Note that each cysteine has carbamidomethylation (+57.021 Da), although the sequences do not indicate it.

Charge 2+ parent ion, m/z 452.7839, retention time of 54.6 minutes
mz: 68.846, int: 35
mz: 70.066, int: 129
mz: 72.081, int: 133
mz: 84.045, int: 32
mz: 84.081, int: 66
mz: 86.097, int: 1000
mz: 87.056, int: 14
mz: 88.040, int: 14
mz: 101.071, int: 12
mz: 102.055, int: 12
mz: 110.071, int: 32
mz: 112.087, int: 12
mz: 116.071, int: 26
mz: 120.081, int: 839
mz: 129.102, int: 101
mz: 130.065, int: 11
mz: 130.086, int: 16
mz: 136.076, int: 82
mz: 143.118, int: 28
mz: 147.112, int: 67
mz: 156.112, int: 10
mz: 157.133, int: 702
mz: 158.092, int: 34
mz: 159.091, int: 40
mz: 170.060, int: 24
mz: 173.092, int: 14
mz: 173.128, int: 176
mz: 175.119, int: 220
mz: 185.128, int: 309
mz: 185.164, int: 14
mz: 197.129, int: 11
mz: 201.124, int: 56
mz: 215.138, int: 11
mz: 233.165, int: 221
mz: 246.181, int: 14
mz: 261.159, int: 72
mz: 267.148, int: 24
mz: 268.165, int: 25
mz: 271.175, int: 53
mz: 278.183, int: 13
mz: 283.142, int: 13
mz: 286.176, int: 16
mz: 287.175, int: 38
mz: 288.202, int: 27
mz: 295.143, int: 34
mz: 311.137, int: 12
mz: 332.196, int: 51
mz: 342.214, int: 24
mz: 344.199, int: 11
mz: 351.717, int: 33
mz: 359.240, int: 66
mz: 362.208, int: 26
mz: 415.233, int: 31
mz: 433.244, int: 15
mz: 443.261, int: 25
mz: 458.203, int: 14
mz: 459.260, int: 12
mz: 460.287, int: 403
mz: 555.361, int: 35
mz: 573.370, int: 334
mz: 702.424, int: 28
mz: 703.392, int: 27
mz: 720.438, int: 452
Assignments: 86.10 immonium L/I | 112.09 immonium R-NH3 | 120.08 immonium F | 157.13 a2 | 158.09 y1-NH3 | 173.09 int TA | 175.12 y1 | 185.13 b2 | 197.13 int LT-H2O | 215.14 int LT | 233.17 int LF-CO | 261.16 int LF | 268.17 int LTA-H2O | 271.18 y2-NH3 | 278.18 y5-H2O 2+ | 286.18 int LTA | 288.20 y2 | 332.20 b3 | 342.21 y3-NH3 | 344.20 int FLT-H2O | 351.72 y6-H2O 2+ | 359.24 y3 | 362.21 int FLT | 433.24 int FLTA | 443.26 y4-NH3 | 460.29 y4 | 555.36 y5-H2O | 573.37 y5 | 702.42 y6-H2O | 720.44 y6
Peptide candidates:
1) ALFLTALR, very strong
Modifications: none | Formula: C43H73N11O10 | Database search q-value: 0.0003 | Protein match: Uncharacterized protein (PTTT1_LOCUS13483, A0A8J9T295) | Location: 97-104 | Protein's organism: Phaeodactylum tricornutum | Measured neutral mass: 903.553 Da | Order not shown by the fragments: A1-L2

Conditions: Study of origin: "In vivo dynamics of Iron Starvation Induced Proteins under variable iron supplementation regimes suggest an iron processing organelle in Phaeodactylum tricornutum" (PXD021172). Species of origin: Phaeodactylum tricornutum. Proteolytic enzyme: trypsin. The mass spectrometer was Q Exactive Plus.